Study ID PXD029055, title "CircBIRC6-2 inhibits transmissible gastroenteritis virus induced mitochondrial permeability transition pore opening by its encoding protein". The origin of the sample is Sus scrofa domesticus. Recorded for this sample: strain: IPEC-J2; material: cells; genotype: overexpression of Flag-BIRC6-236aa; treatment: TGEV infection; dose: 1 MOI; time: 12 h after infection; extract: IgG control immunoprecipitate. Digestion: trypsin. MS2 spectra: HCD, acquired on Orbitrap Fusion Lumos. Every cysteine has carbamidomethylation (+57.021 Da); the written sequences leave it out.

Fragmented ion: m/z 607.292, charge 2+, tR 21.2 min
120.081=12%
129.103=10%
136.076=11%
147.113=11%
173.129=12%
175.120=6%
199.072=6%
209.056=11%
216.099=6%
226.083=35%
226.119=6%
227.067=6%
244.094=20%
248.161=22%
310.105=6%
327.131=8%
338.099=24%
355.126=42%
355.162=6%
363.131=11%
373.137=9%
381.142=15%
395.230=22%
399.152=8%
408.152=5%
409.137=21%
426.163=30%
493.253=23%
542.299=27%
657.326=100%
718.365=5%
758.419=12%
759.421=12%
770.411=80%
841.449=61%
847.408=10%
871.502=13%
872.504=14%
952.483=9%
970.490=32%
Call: ENEAIDFFTK - firm, 99%
Molecular formula: C55H80N12O19
Precursor neutral mass: 1212.569 Da
Order taken from the database: E1-N2
What each peak is:
y1 147.113
y2 248.161
y3 395.230
y4 542.299
y5 657.326
y6 770.411
y7 841.449
y8 970.490
b2 244.094
b3 373.137
y1-H2O 129.103
y8-H2O 952.483
b2-H2O 226.083
b2-NH3 227.067
b3-H2O 355.126
b4-H2O 426.163
a2 216.099
immonium F 120.081